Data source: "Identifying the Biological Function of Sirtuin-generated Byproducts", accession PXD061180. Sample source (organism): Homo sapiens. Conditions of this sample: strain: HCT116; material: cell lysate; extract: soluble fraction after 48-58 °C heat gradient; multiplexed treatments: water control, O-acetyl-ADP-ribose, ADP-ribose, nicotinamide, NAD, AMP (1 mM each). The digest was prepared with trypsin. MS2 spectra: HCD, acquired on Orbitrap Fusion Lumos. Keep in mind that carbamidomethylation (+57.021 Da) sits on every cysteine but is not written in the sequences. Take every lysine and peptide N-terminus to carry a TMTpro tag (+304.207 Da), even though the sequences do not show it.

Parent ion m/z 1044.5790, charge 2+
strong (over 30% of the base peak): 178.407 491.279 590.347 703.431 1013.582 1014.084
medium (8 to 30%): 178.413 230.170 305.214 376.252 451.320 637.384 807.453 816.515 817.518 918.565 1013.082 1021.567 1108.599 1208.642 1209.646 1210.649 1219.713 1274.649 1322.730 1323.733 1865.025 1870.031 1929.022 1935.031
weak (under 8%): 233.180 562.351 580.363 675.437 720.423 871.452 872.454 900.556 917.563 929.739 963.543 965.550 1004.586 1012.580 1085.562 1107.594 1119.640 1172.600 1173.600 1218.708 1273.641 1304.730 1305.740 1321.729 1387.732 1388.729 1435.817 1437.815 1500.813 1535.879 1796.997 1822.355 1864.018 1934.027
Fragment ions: y1 451.320, y2 580.363, y3 637.384, y5 871.452, b1 376.252, b2 491.279, b3 590.347, b4 703.431, b5 816.515, b6 917.563, b7 1004.586, b11 1304.730, y4-CH4SO 720.423, y5-CH4SO 807.453, y7-CH4SO 963.543, y9-CH4SO 1107.594, y10-CH4SO 1208.642, y11-CH4SO 1321.729, a3 562.351, a4 675.437, precursor-CH4SO²⁺ 1012.580, whole tag 305.214, b11 isotope 1305.740
Interpretation: ADVIITSGGVSM(ox)GEK
Confidence: 99%
Mods: oxidation on M12 | Chemical formula: C77[13C]14H156N18[15N]4O30S | Calculated monoisotopic mass: 2087.1430 Da | Matched intensity: 35% | Bond coverage: 12 of 14 | Precursor neutral mass: 2087.143 Da | Residues whose order the peaks leave open: G8-V10